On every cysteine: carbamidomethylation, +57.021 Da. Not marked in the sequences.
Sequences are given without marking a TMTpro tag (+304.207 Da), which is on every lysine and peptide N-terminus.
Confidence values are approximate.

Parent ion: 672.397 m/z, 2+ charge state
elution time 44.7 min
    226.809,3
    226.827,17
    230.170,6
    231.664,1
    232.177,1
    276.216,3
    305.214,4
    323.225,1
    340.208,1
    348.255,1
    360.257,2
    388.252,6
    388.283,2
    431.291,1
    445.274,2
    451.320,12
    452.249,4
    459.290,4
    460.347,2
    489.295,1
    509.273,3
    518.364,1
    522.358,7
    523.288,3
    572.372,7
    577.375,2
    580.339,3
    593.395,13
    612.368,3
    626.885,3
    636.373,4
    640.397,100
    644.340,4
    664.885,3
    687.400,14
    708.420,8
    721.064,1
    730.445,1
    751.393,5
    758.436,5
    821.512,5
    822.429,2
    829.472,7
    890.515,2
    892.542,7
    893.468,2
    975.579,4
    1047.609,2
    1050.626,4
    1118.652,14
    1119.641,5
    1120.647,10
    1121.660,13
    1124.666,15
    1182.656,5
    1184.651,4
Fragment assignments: 451.320 [y1 +K] | 522.358 [y2 +A] | 593.395 [y3 +A] | 708.420 [y4 +D] | 821.512 [y5 +I] | 892.542 [y6 +A] | 452.249 [b1 +M(ox)] | 523.288 [b2 +A] | 636.373 [b3 +I] | 751.393 [b4 +D] | 822.429 [b5 +A] | 893.468 [b6 +A] | 459.290 [b2-CH4SO] | 572.372 [b3-CH4SO] | 687.400 [b4-CH4SO] | 758.436 [b5-CH4SO] | 829.472 [b6-CH4SO] | 640.397 [precursor-CH4SO++] | 305.214 [intact tag]
ID: M(ox)AIDAAK
Assignment confidence: 0.99
PTMs: oxidation on M1; Formula: C46[13C]14H104N10[15N]4O17S; Calculated monoisotopic mass: 1342.7776 Da; Explained intensity: 58%; Species: Bdellovibrio bacteriovorus; Precursor neutral mass: 1342.779 Da

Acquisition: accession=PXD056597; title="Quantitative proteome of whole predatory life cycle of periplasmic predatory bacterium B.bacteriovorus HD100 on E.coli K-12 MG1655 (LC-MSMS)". Species of origin: Bdellovibrio bacteriovorus HD100. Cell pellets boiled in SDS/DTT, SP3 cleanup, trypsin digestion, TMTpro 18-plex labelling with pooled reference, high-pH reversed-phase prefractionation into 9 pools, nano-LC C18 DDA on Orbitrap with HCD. Sample conditions: strain: HD100 and K-12 MG1655; material: cell pellet; genotype: wild type; medium: Ca/HEPES buffer. The digesting enzyme was trypsin. Spectrometer: Orbitrap Fusion Lumos.